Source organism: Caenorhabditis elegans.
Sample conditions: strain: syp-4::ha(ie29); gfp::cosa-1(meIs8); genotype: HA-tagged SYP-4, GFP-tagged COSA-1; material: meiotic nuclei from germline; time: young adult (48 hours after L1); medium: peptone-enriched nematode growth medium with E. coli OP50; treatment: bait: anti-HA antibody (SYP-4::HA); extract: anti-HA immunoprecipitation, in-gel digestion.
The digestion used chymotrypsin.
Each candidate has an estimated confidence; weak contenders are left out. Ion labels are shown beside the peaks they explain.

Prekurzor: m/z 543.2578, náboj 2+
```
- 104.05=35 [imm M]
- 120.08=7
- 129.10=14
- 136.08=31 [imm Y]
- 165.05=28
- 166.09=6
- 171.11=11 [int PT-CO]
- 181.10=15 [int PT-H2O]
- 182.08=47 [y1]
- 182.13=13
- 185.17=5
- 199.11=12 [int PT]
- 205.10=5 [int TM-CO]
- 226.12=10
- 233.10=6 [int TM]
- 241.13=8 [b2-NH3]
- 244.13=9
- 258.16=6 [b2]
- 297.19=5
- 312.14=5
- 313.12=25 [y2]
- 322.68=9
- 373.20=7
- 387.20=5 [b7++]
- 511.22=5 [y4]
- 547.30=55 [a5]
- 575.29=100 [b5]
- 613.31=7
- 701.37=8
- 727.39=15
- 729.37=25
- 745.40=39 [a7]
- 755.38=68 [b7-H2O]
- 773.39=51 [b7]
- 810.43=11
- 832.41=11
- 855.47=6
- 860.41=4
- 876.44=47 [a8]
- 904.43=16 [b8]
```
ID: TRGPYPTMY 0.99
Mods: none
Theoretical neutral mass: 1084.5012 Da
Precursor mass error: -0.1 ppm
Share of listed intensity explained: 74%
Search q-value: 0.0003
Protein's organism: Caenorhabditis elegans
Order not shown by the fragments: T1-R2, G3-Y5, P6-T7